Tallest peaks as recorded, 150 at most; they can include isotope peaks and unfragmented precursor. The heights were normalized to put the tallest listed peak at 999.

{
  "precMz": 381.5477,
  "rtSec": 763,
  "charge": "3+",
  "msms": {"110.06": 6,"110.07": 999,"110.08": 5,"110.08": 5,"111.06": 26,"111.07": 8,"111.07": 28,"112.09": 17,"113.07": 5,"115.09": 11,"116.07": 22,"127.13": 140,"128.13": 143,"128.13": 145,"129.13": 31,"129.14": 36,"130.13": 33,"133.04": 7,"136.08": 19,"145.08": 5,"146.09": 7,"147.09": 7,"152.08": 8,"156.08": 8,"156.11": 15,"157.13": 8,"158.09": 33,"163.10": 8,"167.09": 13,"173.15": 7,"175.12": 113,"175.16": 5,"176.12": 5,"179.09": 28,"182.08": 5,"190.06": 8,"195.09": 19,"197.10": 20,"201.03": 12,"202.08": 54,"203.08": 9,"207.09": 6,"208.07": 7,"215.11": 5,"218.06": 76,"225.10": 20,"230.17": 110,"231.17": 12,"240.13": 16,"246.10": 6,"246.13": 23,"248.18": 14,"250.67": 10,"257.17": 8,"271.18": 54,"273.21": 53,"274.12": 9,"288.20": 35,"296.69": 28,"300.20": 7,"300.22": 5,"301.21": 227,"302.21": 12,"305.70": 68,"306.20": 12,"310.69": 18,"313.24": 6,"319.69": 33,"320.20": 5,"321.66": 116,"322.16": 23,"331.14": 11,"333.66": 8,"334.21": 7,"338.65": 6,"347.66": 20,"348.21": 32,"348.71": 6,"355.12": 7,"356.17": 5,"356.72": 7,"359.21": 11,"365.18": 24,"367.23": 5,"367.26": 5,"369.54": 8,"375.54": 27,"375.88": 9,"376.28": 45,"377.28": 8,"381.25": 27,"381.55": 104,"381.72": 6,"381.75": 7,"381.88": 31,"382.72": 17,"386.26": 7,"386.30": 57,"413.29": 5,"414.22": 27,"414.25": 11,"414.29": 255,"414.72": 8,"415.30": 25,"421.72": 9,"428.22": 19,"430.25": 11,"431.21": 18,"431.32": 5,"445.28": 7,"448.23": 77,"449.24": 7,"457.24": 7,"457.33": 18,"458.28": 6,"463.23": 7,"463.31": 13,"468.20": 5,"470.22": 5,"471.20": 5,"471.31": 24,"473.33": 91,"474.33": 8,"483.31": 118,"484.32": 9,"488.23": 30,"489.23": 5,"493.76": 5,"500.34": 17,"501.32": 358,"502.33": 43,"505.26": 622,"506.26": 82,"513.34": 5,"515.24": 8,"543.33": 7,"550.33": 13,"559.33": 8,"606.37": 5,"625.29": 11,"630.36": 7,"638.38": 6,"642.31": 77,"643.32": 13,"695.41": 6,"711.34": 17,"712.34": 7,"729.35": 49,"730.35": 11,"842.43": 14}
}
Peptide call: [TMT6plex]-ALSHGC[Carbamidomethyl]IR - 99%
Modifications: a TMT 6/10/11-plex tag on the N-terminus and carbamidomethylation on C6
Formula: C45[13C]4H84N15[15N]O13S
Monoisotopic mass: 1141.6229 Da
Error: -1.4 ppm
Backbone bonds with an ion: 7 of 7
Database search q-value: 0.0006
Residues whose order the peaks leave open: none
Annotated peaks: 175.12 [y1], 288.20 [y2], 448.23 [y3], 505.26 [y4], 642.31 [y5], 321.66 [y5^2+], 729.35 [y6], 365.18 [y6^2+], 842.43 [y7], 421.72 [y7^2+], 301.21 [b1], 414.29 [b2], 501.32 [b3], 638.38 [b4], 319.69 [b4^2+], 695.41 [b5], 348.21 [b5^2+], 428.22 [b6^2+], 158.09 [y1-NH3], 271.18 [y2-NH3], 431.21 [y3-NH3], 488.23 [y4-NH3], 625.29 [y5-NH3], 711.34 [y6-H2O], 356.17 [y6-H2O^2+], 483.31 [b3-H2O], 310.69 [b4-H2O^2+], 273.21 [a1], 386.30 [a2], 473.33 [a3], 375.54 [p-H2O^3+], 381.55 [p^3+], 167.09 [internal HG-CO], 190.06 [internal GC[Carbamidomethyl]-CO], 195.09 [internal HG], 197.10 [internal SH-CO], 207.09 [internal SH-H2O], 218.06 [internal GC[Carbamidomethyl]], 225.10 [internal SH], 246.13 [internal C[Carbamidomethyl]I-CO], 274.12 [internal C[Carbamidomethyl]I], 331.14 [internal GC[Carbamidomethyl]I], 355.12 [internal HGC[Carbamidomethyl]], 468.20 [internal HGC[Carbamidomethyl]I], 110.07 [immonium H], 112.09 [immonium R-NH3], 133.04 [immonium C(cam)], 230.17 [tag ion], 127.13 [tag reporter], 128.13 [tag reporter], 128.13 [tag reporter], 129.13 [tag reporter], 129.14 [tag reporter], 130.13 [tag reporter], 176.12 [y1 isotope], 231.17 [tag ion isotope], 302.21 [b1 isotope], 320.20 [b4^2+ isotope], 322.16 [y5^2+ isotope], 348.71 [b5^2+ isotope], 375.88 [p-H2O^3+ isotope], 381.88 [p^3+ isotope], 415.30 [b2 isotope], 449.24 [y3 isotope], 474.33 [a3 isotope], 484.32 [b3-H2O isotope], 489.23 [y4-NH3 isotope], 502.33 [b3 isotope], 506.26 [y4 isotope], 643.32 [y5 isotope], 712.34 [y6-H2O isotope], 730.35 [y6 isotope]

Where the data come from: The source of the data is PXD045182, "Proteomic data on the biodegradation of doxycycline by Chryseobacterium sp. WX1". Species: Chryseobacterium sp. P567. Conditions of this sample: strain: WX1; material: cells; time: 24 h; medium: doxycycline degradation medium. Enzyme: trypsin. The fragmentation method was HCD, and the measurements were made on Orbitrap Exploris 480.